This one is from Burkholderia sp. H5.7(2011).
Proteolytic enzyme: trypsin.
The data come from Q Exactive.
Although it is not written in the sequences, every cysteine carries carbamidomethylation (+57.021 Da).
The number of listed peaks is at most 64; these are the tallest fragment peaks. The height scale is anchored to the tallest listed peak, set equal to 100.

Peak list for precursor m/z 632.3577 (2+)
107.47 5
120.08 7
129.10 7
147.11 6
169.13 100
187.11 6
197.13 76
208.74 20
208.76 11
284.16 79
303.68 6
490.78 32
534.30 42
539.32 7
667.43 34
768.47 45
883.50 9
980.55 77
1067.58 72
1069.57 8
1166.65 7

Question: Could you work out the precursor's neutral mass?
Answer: Neutral mass = 2 × (m/z − 1.00728) = 1262.701 Da.

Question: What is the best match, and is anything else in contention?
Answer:
- PVSPDTPARPVK	near certain, 99%

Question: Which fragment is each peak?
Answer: 147.11 = y1; 667.43 = y6; 768.47 = y7; 883.50 = y8; 980.55 = y9; 490.78 = y9++; 1067.58 = y10; 534.30 = y10++; 1166.65 = y11; 197.13 = b2; 284.16 = b3; 129.10 = y1-H2O; 169.13 = a2; 187.11 = VS internal

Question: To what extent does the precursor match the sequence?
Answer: The error is +2.0 ppm relative to the theoretical m/z of 632.3564.

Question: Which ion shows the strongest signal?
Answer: The peak at m/z 169.13 comes from a2, that is, the first 2 residues (PV), charge 1+, minus CO.